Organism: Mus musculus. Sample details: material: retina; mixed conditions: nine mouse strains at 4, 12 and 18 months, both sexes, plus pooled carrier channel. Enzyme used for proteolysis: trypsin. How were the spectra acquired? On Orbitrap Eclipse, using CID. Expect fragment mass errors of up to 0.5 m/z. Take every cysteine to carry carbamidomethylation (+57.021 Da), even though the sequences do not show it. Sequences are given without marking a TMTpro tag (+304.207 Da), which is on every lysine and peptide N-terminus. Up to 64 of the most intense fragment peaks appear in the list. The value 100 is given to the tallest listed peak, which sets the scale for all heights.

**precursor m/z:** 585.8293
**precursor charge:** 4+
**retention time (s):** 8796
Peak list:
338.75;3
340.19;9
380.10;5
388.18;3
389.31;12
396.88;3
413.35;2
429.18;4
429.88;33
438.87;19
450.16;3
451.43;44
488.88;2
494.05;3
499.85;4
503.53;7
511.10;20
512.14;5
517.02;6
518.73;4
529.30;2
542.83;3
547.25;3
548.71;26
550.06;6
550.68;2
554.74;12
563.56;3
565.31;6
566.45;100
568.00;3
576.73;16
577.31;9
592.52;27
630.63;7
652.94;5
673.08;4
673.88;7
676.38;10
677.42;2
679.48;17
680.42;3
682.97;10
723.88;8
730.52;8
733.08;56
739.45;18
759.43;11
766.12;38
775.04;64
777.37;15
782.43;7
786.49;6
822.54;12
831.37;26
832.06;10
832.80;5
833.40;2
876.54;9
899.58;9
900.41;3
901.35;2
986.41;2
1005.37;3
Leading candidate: ELETVCNDVLALLDK [99%]
Mods: only the fixed ones
Monoisotopic mass: 2339.2903 Da
Matched intensity: 58%
From protein: 14-3-3 protein eta (Ywhah, P68510)
Location: 92-106
Organism: Mus musculus
Neutral mass: 2339.288 Da
Fragment annotation:
| m/z | ion |
|---|---|
| 451.43 | y(1) |
| 566.45 | y(2) |
| 679.48 | y(3) |
| 340.19 | y(3)++ |
| 652.94 | y(9)++ |
| 733.08 | y(10)++ |
| 547.25 | b(2) |
| 676.38 | b(3) |
| 777.37 | b(4) |
| 876.54 | b(5) |
| 682.97 | b(9)++ |
| 739.45 | b(10)++ |
| 775.04 | b(11)++ |
| 831.37 | b(12)++ |
| 759.43 | b(4)-H2O |
| 730.52 | b(10)-H2O++ |
| 766.12 | b(11)-H2O++ |
| 822.54 | b(12)-H2O++ |
| 677.42 | b(3) isotope |
| 680.42 | y(3) isotope |